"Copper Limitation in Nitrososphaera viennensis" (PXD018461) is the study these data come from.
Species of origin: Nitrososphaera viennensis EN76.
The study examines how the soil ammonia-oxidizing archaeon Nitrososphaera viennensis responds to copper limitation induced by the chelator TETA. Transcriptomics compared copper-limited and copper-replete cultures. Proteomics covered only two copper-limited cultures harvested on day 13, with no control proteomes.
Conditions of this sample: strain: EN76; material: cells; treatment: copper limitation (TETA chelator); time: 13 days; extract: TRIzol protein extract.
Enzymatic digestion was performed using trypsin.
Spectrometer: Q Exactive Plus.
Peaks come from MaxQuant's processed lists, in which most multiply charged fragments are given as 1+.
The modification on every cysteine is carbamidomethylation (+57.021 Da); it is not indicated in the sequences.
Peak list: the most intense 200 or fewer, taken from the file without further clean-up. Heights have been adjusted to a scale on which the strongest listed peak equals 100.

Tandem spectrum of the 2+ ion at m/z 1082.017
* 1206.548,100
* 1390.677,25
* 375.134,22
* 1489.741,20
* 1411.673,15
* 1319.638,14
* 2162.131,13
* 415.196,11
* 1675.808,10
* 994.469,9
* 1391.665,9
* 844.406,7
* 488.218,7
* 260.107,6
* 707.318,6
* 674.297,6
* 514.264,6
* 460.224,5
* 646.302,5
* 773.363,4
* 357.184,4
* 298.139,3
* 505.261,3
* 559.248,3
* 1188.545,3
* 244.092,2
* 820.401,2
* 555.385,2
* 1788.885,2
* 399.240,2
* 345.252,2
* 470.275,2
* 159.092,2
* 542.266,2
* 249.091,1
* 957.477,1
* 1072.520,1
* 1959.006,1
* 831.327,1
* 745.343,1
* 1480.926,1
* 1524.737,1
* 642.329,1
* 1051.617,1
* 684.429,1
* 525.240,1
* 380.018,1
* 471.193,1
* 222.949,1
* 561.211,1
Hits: {"MQDLWVAIPDSSLSDEQTK": "99%"}
PTMs: none; Calculated monoisotopic mass: 2162.0201 Da; Bond coverage: 11 of 18; Source protein: RNA-binding protein (NVIE_005130, A0A060HDA2); Taxon: Nitrososphaera viennensis; Precursor neutral mass: 2162.019 Da
Identified fragments: 159.092 immonium W, 244.092 internal-QD, 260.107 b2, 375.134 b3, 399.240 internal-LWV, 415.196 internal-DLW, 460.224 a4, 470.275 internal-LWVA, 471.193 b4-NH3, 488.218 b4, 505.261 y4, 514.264 internal-DLWV, 646.302 a5, 674.297 b5, 707.318 y6, 773.363 b6, 820.401 y7, 844.406 b7, 957.477 b8, 994.469 y9, 1188.545 y11-H2O, 1206.548 y11, 1319.638 y12, 1390.677 y13, 1489.741 y14, 1675.808 y15, 1788.885 y16